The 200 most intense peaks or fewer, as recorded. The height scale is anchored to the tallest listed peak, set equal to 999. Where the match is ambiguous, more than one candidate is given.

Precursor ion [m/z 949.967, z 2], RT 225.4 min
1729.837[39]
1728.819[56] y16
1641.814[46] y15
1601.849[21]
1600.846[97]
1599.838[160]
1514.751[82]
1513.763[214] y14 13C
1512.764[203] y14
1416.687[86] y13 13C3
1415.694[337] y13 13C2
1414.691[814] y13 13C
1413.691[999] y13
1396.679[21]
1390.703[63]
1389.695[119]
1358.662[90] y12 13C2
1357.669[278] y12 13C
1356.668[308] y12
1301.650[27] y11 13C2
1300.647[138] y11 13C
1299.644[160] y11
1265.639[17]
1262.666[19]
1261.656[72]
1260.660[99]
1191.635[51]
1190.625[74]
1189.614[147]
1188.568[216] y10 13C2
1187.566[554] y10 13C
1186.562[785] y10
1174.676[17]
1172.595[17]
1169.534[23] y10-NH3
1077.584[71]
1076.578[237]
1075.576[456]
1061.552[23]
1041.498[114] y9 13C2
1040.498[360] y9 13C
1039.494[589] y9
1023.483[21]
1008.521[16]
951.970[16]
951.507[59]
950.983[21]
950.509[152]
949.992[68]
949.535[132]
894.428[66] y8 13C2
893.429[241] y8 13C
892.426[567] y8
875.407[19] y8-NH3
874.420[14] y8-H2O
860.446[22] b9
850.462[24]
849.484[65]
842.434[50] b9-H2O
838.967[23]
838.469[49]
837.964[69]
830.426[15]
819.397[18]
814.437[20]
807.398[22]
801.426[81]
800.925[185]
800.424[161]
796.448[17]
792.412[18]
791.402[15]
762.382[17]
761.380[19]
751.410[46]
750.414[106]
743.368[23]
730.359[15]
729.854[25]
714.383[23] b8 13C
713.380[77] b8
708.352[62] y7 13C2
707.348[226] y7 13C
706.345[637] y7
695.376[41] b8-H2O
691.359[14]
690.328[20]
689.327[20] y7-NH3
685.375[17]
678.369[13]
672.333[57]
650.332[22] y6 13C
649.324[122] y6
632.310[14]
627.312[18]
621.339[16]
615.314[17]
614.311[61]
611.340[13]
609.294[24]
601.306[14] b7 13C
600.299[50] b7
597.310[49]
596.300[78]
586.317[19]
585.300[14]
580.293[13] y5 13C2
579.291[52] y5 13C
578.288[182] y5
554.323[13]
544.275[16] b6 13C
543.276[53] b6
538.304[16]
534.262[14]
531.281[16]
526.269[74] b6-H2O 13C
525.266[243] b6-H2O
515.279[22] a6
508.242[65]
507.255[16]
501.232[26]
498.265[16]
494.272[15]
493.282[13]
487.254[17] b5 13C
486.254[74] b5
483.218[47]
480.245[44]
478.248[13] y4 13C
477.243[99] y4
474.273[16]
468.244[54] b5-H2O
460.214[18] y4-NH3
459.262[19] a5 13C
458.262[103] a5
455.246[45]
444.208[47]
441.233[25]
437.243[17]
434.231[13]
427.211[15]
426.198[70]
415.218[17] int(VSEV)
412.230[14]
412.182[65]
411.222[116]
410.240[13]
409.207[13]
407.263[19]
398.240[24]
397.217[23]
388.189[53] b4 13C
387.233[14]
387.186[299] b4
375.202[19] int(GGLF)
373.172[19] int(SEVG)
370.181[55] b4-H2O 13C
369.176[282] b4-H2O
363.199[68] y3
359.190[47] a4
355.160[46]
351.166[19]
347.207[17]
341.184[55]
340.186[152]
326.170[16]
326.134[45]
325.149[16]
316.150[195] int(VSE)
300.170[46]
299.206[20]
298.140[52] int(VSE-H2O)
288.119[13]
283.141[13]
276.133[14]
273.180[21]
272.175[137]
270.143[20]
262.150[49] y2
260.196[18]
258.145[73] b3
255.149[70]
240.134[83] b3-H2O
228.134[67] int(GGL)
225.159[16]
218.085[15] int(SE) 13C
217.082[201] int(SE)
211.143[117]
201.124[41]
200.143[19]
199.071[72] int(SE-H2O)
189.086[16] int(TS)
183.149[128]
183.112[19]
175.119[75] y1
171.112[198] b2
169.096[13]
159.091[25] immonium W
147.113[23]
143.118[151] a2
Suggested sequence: AVSEVGGLFFWGATNTSR (0.90)
PTMs: none
Chemical formula: C86H127N23O26
Calculated monoisotopic mass: 1897.9323 Da
Matched intensity: 67%
Cleavages seen: 16 of 17
Source protein: Protein RCC2 (RCC2, Q9P258)
Position in protein: 398-415
Taxon: Homo sapiens
Order not fixed by the main ion series: A1-V2

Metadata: The sample under study is from Homo sapiens. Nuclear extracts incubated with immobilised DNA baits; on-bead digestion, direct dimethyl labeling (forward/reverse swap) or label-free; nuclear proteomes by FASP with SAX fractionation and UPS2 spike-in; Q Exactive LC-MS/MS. Ions fragmented via HCD.